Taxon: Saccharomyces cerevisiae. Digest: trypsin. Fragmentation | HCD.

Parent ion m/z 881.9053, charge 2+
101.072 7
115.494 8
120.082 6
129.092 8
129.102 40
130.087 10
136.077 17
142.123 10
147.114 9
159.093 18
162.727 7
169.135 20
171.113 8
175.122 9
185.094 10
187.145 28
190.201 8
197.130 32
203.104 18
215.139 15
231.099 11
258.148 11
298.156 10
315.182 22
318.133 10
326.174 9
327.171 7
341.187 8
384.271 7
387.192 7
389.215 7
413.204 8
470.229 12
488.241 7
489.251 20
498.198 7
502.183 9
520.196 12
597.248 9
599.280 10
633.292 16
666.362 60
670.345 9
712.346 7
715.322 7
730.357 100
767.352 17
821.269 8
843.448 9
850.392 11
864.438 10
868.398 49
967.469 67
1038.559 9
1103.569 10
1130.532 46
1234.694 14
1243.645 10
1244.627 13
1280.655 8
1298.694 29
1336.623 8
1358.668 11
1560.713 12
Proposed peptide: TTDSDLYVTYDQWR
Chance of being right: 0.99
PTMs: none; Molecular formula: C78H111N19O28; Calculated mass: 1761.7846 Da; Mass error: +6.5 ppm; Backbone bonds with an ion: 10 of 13; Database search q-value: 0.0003; Protein match: Truncated non-functional calcium-binding mitochondrial carrier SAL1-1 (SAL1, D6W196); Protein positions: 169-182; Stretches of unproven order: Y10-D11, Q12-W13
Interpreted peaks: 967.469 -> y7, 868.398 -> y6, 1130.532 -> y8, 489.251 -> y3, 203.104 -> b2, 159.093 -> immonium W, 136.077 -> immonium Y, 767.352 -> y5, 1560.713 -> y12, 520.196 -> b5, 850.392 -> y6-H2O, 1358.668 -> y10, 318.133 -> b3, 185.094 -> b2-H2O, 175.122 -> y1, 502.183 -> b5-H2O, 101.072 -> immonium Q
Likely interfering peptide: LTESGLSITEWKPVTGTLPPM[Oxidation]NQK, charge 3, m/z 881.80; its peaks: 147.114 -> y1, 215.139 -> b2, 389.215 -> y3, 488.241 -> b5, 730.357 -> y6, 843.448 -> y7, 1298.694 -> y12